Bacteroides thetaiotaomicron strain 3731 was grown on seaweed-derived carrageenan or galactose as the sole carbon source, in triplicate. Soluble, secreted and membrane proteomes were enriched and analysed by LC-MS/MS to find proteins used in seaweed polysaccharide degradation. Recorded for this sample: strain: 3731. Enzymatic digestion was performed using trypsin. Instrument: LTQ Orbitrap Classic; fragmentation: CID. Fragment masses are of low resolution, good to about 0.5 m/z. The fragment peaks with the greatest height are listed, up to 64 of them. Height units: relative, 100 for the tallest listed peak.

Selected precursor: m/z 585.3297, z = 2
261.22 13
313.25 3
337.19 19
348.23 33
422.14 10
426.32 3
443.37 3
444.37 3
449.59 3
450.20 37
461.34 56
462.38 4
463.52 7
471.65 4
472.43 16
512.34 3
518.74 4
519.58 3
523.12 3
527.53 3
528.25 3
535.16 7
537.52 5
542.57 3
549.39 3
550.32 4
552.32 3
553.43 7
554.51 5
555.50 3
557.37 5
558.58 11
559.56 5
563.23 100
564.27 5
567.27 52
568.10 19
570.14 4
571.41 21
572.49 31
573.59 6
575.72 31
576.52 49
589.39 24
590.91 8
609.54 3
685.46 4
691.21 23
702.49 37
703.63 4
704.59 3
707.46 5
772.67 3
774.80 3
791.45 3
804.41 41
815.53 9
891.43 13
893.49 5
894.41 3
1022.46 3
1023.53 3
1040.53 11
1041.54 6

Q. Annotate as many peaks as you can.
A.
m/z 261.22: y2
m/z 337.19: b3-H2O
m/z 348.23: y3
m/z 443.37: y4-H2O
m/z 450.20: b4-H2O
m/z 461.34: y4
m/z 462.38: y4 iso1
m/z 472.43: y8(2+)
m/z 553.43: a5
m/z 571.41: y5-H2O
m/z 576.52: prec-H2O(2+)
m/z 589.39: y5
m/z 685.46: y6-NH3
m/z 702.49: y6
m/z 703.63: y6 iso1
m/z 815.53: y7
m/z 891.43: b8-H2O
m/z 1023.53: b9
m/z 1040.53: y9
m/z 1041.54: y9 iso1

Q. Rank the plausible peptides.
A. EPQLLQLSNK, probability 0.99